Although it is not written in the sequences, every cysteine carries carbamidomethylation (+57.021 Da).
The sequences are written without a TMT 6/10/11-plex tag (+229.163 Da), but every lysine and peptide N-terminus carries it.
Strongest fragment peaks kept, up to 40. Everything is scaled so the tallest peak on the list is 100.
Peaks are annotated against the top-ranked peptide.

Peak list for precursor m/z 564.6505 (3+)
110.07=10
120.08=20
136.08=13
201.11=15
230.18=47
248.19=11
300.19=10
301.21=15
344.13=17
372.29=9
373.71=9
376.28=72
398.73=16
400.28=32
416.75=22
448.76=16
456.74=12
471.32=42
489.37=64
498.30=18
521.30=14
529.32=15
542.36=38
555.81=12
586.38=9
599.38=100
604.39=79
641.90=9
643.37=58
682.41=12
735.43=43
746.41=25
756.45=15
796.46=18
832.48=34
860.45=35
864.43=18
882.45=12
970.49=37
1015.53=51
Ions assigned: b1+ = 301.21, a2+ = 372.29, y1+ = 376.28, b2+ = 400.28, y5++ = 416.75, b3+ = 471.32, y2+ = 489.37, b4+ = 542.36, y3-H2O+ = 586.38, b5+ = 599.38, y3+ = 604.39, b6-CH4SO+ = 682.41, y4+ = 735.43, b6+ = 746.41, b7-CH4SO+ = 796.46, y5+ = 832.48, b7+ = 860.45
Peptide: AVAAGM[Oxidation]NPMDLK (near certain)
Mods: oxidation on M6
Molecular formula: C67[13C]8H128N16[15N]2O21S2
Explained intensity: 59%
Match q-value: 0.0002
Observed mass: 1690.930 Da

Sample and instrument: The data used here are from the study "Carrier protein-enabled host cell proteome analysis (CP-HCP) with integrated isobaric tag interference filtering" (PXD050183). The biological material was derived from Escherichia coli. The sample: strain: DH5-alpha; material: cell lysate digest; medium: LB broth. Peptides were generated by digestion with trypsin. Setup: Orbitrap Fusion, HCD.